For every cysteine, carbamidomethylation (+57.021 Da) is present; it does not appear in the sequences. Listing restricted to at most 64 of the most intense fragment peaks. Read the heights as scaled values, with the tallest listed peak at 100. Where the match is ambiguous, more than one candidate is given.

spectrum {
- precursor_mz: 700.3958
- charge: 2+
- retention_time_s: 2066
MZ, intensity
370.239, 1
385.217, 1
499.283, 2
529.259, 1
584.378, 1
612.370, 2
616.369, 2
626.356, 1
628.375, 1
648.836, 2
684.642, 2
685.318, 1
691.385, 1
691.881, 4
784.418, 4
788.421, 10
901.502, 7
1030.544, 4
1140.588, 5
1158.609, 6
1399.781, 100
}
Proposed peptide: KIQELGDITNLR
Probability correct: 90%
Modifications: none; Calculated mass: 1398.7831 Da; Mass error: -4.3 ppm; Protein's organism: Mus musculus; Neutral mass: 1398.777 Da
Fragment assignments:
mz,ion
616.369,y5
788.421,y7
901.502,y8
1030.544,y9
1158.609,y10
370.239,b3
499.283,b4
612.370,b5
784.418,b7
385.217,y3-NH3
1140.588,y10-H2O
691.385,p-H2O++
691.881,p-NH3++
1399.781,p

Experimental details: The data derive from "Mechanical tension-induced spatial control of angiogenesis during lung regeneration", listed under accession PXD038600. Material from Mus musculus was analysed. The sample: strain: C57BL/6; material: lung; extract: extracellular matrix. The protease used was trypsin. The mass spectrometer was Q Exactive HF.